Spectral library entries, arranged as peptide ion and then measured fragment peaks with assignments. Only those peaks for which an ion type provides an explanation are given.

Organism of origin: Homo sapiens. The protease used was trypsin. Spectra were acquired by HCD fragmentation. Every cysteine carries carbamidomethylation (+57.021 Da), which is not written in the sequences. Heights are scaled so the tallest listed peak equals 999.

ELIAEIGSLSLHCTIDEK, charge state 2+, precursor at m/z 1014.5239
147.113 169 y1
171.113 52 int. IG
185.129 60 int. IA
201.086 98 int. AE
215.138 350 a2
243.133 554 b2
258.143 218 y2-18
276.155 261 y2
314.171 255 int. IAE
338.206 189 b3-18
356.218 330 b3
391.180 101 y3
409.244 53 b4-18
427.254 174 b4
538.286 186 b5-18
556.297 495 b5
605.314 72 y5
669.379 77 b6
736.872 80 y13^2+
765.338 300 y6
836.914 238 y15^2+
893.451 97 y16^2+
893.955 177 y16^2+ iso1
902.406 398 y7
1005.517 276 parent-18^2+
1084.515 73 y9-18
1102.515 415 y9
1215.601 212 y10
1263.687 86 b12
1302.626 300 y11
1359.656 999 y12
1472.729 442 y13
1601.756 89 y14
1672.836 207 y15
Chance of being right: 0.99

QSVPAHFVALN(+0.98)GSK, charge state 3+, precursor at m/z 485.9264
110.072 999 imm H
120.082 528 imm F
129.103 445 y1-18
130.087 247 y1-17
147.114 294 y1
197.130 341 int. VP
198.089 157 b2-18
199.072 66 b2-17
209.106 124 int. AH
216.135 87 y2-18
219.151 129 int. FV-28
234.146 151 y2
247.145 69 int. FV
257.140 106 int. HF-28
273.157 70 y3-18
285.136 166 int. HF
291.168 710 y3
297.157 258 b3-18
301.658 630 b6-18^2+
306.158 260 int. PAH
318.183 68 int. FVA
375.192 254 b7-18^2+
388.185 170 y4-18
389.169 118 y4-17
394.211 65 b4-18
406.195 977 y4
424.728 99 b8-18^2+
453.227 243 int. PAHF
460.247 92 b9-18^2+
465.249 767 b5-18
501.268 100 y5-18
519.280 365 y5
552.296 149 int. PAHFV
571.307 168 y11^2+
590.318 577 y6
602.308 165 b6-18
603.302 123 b12-17^2+
623.333 181 int. PAHFVA
671.376 79 y7-18
689.387 455 y7
750.360 74 b7-17
818.445 73 y8-18
836.456 464 y8
Chance of being right: 0.99